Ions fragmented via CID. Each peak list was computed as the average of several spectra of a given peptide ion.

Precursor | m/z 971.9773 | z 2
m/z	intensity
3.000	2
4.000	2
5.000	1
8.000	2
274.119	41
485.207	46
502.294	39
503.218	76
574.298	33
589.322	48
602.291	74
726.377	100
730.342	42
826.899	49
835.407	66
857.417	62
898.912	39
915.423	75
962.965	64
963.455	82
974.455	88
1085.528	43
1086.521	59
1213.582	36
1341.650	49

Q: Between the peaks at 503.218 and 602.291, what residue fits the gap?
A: The spacing of 99.073 matches valine (V), whose residue mass is 99.068.

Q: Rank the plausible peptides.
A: LC[Carbamidomethyl]QTVQQDIMHSGVQAK, probability 99%

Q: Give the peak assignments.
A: b2 274.12, b4-H2O 485.21, y5 502.29, b4 503.22, a5 574.30, y6 589.32, b5 602.29, y7 726.38, b6 730.34, y15-NH3^2+ 826.90, y15^2+ 835.41, y8 857.42, b16^2+ 898.91, y16^2+ 915.42, parent-H2O^2+ 962.97, parent-NH3^2+ 963.46, y10 1085.53, b9 1086.52, y11 1213.58, y12 1341.65

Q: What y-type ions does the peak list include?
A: y5, y6, y7, y8, y10, y11, y12, y15 and y16.

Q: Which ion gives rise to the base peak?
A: m/z 726.377 corresponds to y7, i.e. the last 7 residues (HSGVQAK), charge 1+.